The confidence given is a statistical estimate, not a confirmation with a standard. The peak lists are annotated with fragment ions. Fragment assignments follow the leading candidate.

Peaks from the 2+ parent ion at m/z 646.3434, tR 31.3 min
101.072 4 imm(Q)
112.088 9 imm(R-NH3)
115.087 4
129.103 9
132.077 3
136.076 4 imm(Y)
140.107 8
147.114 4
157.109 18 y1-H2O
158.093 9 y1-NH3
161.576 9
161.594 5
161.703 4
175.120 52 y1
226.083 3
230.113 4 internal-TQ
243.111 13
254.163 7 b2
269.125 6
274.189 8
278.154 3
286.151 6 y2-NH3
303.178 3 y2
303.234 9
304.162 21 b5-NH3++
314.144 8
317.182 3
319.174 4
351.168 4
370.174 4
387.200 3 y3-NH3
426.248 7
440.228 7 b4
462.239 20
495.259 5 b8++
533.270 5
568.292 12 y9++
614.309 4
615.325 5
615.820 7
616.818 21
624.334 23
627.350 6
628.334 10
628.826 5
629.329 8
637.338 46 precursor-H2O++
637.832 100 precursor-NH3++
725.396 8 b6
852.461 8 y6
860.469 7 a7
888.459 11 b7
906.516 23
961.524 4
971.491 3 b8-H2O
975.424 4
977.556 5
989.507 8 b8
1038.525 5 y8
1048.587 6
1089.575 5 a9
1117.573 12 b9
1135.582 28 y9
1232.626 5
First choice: RPGEK(+56.03)TYTQR (90%)
Modifications: propionylation on K5 | Formula: C55H90N18O18 | Calculated mass: 1290.6680 Da | Bond coverage: 7 of 9 | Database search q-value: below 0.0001 | Protein match: Splicing factor, proline- and glutamine-rich (SFPQ, P23246) | Position in protein: 287-296 | Measured neutral mass: 1290.672 Da | Order taken from the database: G3-E4, K5-T6

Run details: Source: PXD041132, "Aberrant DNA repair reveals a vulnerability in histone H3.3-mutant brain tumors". Sample from Homo sapiens. Sample conditions: strain: U2OS; material: cells (histone gel bands from total extract). The proteins underwent trypsin digestion. Spectra from Q Exactive HF, fragmentation method HCD.